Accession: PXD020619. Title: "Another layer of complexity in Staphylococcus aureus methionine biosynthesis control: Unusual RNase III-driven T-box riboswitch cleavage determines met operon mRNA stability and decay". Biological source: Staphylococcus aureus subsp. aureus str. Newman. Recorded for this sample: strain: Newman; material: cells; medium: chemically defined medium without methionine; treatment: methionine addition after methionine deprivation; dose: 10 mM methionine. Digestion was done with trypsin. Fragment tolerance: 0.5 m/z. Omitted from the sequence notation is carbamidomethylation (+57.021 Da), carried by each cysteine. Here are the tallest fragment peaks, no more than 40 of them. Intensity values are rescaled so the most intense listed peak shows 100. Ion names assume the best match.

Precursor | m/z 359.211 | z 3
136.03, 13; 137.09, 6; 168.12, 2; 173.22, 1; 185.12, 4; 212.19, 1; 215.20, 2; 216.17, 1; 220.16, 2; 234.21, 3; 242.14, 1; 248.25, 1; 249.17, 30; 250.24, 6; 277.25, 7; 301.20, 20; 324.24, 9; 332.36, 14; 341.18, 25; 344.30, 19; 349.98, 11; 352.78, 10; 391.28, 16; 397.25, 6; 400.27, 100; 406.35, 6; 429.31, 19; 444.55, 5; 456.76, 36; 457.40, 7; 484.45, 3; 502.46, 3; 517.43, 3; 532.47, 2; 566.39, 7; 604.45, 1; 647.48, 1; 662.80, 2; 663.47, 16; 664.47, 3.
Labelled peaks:
* 185.12 = y1
* 249.17 = a2
* 277.25 = b2
* 324.24 = b5++
* 332.36 = y5++
* 400.27 = y6++
* 429.31 = y3
* 456.76 = y7++
* 566.39 = y4
* 647.48 = b5
* 663.47 = y5
* 664.47 = y5 13C
Call: YIK[+8.0142]PHMIR[+10.0083] (prob. 0.99)
Elemental formula: C37[13C]12H80N8[15N]6O10S
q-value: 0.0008
Measured neutral mass: 1074.611 Da
Order not fixed by the main ion series: M6-I7